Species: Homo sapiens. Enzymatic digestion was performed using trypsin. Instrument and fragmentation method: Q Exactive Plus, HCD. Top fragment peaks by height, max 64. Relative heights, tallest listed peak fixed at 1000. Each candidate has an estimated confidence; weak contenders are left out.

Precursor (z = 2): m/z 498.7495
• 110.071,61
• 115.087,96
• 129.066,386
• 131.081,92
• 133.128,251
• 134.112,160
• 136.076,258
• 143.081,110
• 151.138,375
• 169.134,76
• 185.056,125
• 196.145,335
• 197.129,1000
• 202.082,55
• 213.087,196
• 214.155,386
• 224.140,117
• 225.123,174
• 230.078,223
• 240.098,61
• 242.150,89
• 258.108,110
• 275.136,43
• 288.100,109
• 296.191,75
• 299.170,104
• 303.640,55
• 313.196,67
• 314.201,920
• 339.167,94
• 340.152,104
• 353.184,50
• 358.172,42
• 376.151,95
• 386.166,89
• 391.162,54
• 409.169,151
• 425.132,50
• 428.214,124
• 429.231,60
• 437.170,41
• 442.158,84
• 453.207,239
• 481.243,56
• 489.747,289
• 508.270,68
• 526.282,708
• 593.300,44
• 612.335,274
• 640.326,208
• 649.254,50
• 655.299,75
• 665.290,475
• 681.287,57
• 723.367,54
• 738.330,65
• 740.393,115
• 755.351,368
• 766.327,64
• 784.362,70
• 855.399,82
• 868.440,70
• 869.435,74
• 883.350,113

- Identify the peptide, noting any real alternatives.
  QIDNPDYK[Label:2H(4)] (confidence 0.99)

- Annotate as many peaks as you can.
  y1-H2O	133.13
y1-NH3	134.11
imm. Y	136.08
y1	151.14
int(DN-CO)	202.08
int(PD)	213.09
a2	214.16
b2-H2O	224.14
b2-NH3	225.12
int(DN)	230.08
b2	242.15
y2-H2O	296.19
y2	314.20
b3-H2O	339.17
b3-NH3	340.15
int(PDY)	376.15
y3	429.23
int(DNPD)	442.16
b4-H2O	453.21
parent-H2O++	489.75
y4-H2O	508.27
y4	526.28
y5	640.33
b6-H2O	665.29
y6-NH3	738.33
y6	755.35
y7	868.44
y7 isotope	869.44

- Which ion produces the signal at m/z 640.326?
  m/z 640.326: y5, the last 5 residues (NPDYK), charge 1+.

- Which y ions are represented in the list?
  y1, y2, y3, y4, y5, y6 and y7.